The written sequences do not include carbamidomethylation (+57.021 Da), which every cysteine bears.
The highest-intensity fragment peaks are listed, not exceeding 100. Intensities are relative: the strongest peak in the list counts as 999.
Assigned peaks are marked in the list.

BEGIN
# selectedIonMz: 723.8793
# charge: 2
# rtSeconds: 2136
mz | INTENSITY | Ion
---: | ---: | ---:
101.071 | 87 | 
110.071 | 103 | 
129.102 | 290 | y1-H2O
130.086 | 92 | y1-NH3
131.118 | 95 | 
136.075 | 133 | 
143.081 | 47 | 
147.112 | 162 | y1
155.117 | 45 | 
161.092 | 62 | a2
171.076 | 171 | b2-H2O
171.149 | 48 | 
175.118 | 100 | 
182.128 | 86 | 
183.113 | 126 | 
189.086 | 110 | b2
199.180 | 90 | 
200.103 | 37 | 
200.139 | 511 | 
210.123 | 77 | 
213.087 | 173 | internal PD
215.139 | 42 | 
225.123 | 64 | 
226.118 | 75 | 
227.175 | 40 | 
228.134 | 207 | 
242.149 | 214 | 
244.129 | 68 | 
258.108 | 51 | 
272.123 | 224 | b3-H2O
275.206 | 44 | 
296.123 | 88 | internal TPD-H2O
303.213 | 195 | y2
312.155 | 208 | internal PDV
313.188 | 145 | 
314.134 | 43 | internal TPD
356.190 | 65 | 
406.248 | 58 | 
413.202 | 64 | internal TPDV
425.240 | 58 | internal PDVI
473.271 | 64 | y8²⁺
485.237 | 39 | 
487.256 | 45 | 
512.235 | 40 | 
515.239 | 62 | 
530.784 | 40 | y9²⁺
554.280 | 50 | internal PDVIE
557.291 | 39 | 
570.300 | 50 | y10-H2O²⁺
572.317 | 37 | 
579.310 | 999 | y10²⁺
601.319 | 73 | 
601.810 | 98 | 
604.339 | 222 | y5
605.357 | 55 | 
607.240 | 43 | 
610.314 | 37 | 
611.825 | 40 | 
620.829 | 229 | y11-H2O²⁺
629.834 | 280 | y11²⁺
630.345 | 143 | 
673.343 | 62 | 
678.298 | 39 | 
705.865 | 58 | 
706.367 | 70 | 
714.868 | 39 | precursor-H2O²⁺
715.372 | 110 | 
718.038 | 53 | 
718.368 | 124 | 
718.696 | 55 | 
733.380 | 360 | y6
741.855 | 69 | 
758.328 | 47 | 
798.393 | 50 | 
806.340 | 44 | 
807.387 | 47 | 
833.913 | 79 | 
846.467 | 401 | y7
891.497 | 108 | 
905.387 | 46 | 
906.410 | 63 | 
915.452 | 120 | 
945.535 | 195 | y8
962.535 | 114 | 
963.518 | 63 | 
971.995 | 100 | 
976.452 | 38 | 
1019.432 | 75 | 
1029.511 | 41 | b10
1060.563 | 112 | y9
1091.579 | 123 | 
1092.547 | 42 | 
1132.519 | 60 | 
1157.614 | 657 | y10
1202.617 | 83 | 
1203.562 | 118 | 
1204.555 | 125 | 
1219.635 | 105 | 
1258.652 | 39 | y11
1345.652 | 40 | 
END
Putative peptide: TSTPDVIESVDRK - strong
Calculated mass: 1445.7362 Da; Backbone bonds with an ion: 10 of 12; Source protein: Thioredoxin domain-containing protein (100118209, A0A7M7H2L4); Location: 939-951; Organism: Nasonia vitripennis; Observed mass: 1445.744 Da
Probable second peptide in the scan: IQALNFQDCHAK/2 at m/z 722.85, with b2 242.149 | b3 313.188 | y4 515.239 | y6 758.328 | y7 905.387 | y8 1019.432 | y9 1132.519 | y10 1203.562

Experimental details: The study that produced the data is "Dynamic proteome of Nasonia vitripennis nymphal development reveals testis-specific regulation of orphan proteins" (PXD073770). Organism(s): Nasonia vitripennis. Peptides were generated by digestion with trypsin. The spectra were recorded on Q Exactive HF.